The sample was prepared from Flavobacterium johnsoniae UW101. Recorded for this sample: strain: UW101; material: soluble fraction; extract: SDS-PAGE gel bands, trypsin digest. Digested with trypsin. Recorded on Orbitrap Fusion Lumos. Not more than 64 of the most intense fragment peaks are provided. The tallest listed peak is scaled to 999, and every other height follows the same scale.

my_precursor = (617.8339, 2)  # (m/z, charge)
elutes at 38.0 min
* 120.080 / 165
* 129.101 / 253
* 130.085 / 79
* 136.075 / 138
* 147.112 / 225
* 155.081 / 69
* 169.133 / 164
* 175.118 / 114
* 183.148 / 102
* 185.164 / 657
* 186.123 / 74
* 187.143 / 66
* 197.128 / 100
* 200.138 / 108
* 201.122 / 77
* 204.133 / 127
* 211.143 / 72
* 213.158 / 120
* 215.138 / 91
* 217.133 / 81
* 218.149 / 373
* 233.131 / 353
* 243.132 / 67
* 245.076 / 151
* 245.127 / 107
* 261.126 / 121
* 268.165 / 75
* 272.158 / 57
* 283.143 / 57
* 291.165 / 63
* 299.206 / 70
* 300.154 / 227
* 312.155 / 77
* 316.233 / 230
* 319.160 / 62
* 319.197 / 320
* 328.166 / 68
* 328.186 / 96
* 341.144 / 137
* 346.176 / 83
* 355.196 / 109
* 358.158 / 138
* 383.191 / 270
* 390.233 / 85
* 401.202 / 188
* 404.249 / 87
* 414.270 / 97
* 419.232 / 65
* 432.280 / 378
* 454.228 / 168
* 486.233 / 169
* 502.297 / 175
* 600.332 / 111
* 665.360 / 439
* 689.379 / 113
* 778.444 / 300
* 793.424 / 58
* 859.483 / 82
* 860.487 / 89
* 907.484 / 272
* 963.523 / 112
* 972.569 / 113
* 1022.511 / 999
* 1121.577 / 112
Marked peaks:
136.075  Imm-Y
185.164  a2
186.123  y1-17
213.158  b2
299.206  y2-17
300.154  internal-GEI
316.233  y2
328.186  b3
358.158  internal-DEL
502.297  y4
665.360  y5
778.444  y6
907.484  y7
1022.511  y8
1121.577  y9
Candidate sequences:
- LVDELYGEIR[Dimethyl]: very likely
Modified residues: dimethylation on R10
Monoisotopic mass: 1233.6605 Da
Precursor mass error: -5.9 ppm
Explained intensity: 39%
Precursor neutral mass: 1233.653 Da